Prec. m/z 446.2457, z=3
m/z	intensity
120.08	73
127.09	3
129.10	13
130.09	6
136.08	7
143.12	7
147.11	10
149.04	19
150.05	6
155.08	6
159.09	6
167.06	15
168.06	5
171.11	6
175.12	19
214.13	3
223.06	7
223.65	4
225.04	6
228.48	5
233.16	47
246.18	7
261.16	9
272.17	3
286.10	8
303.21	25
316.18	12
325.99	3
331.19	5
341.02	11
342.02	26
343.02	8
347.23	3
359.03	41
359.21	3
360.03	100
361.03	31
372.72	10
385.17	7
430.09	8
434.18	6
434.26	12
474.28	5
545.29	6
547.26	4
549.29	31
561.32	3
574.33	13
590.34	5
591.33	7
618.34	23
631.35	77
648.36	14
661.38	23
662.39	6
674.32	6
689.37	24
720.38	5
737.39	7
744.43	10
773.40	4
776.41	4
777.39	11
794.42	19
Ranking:
1) GRLFSGAVDSTVK (confidence 99%)
Formula: C58H97N17O19
Intensity explained: 37%
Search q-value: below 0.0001
Source protein: E3 ubiquitin-protein ligase TRAF7 (TRAF7, Q6Q0C0)
Location: 654-666
Neutral mass: 1335.715 Da
Order not shown by the fragments: G1-R2, L3-F4
Interpreted peaks:
120.08	73	Imm-F
127.09	3	?
129.10	13	y1-H2O
130.09	6	y1-NH3
136.08	7	?
143.12	7	?
147.11	10	y1
149.04	19	?
150.05	6	?
155.08	6	?
159.09	6	?
167.06	15	?
168.06	5	?
171.11	6	?
175.12	19	?
214.13	3	b2
223.06	7	?
223.65	4	?
225.04	6	?
228.48	5	?
233.16	47	?
246.18	7	y2
261.16	9	?
272.17	3	?
286.10	8	?
303.21	25	?
316.18	12	?
325.99	3	?
331.19	5	?
341.02	11	?
342.02	26	?
343.02	8	?
347.23	3	y3
359.03	41	?
359.21	3	?
360.03	100	?
361.03	31	?
372.72	10	?
385.17	7	?
430.09	8	?
434.18	6	?
434.26	12	y4
474.28	5	b4
545.29	6	?
547.26	4	?
549.29	31	y5
561.32	3	b5
574.33	13	?
590.34	5	a6
591.33	7	?
618.34	23	b6
631.35	77	y12-H2O^2
648.36	14	y6
661.38	23	a7
662.39	6	?
674.32	6	?
689.37	24	b7
720.38	5	?
737.39	7	?
744.43	10	?
773.40	4	?
776.41	4	y8
777.39	11	?
794.42	19	?

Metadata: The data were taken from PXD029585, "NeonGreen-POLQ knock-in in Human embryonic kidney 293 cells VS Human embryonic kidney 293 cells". Organism(s): Homo sapiens. Nuclear extracts (5 mg) immunoprecipitated with mNeonGreen-Trap magnetic agarose beads, on-bead trypsin/LysC digestion, C18 StageTip desalting; label-free nanoLC-MS/MS on Orbitrap Exploris 480. Sample conditions: strain: HEK-293T; material: nuclear extract; extract: mNeonGreen-Trap immunoprecipitation. The proteins underwent trypsin digestion. Acquired on Orbitrap Exploris 480 with HCD.